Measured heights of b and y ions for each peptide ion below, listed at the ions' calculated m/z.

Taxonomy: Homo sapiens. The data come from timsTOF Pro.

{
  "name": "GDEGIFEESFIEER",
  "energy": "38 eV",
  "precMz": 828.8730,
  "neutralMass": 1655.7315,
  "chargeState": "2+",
  "peak_mz": [302.098,304.162,359.120,433.204,472.204,546.288,619.272,693.357,748.315,780.389,909.431,1038.474,1185.542,1298.626],
  "intensity": [18,31,89,100,85,41,30,31,67,56,56,80,88,38],
  "label": ["b_3","y_2","b_4","y_3","b_5","y_4","b_6","y_5","b_7","y_6","y_7","y_8","y_9","y_10"]
}

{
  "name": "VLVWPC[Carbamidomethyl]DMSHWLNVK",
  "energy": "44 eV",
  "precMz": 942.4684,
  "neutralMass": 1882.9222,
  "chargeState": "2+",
  "peak_mz": [312.228,360.224,473.308,498.307,659.388,796.446,870.418,883.478,1014.519,1129.546,1289.577,1386.629],
  "intensity": [53,100,82,90,61,93,21,62,40,93,62,64],
  "label": ["b_3","y_3","y_4","b_4","y_5","y_6","b_7","y_7","y_8","y_9","y_10","y_11"]
}

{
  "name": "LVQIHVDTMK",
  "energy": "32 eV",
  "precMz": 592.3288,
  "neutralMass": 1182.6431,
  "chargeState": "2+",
  "peak_mz": [278.153,341.218,379.201,454.302,494.228,591.361,593.296,690.430,730.355,805.457,843.439,906.504,971.498,1070.566],
  "intensity": [87,77,52,62,64,39,44,40,100,31,40,37,46,41],
  "label": ["y_2","b_3","y_3","b_4","y_4","b_5","y_5","b_6","y_6","b_7","y_7","b_8","y_8","y_9"]
}

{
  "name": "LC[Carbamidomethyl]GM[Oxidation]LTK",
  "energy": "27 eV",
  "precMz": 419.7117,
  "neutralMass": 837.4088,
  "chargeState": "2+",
  "peak_mz": [274.122,478.179,508.280,565.301,591.263,725.332],
  "intensity": [62,89,44,62,50,100],
  "label": ["b_2","b_4","y_4","y_5","b_5","y_6"]
}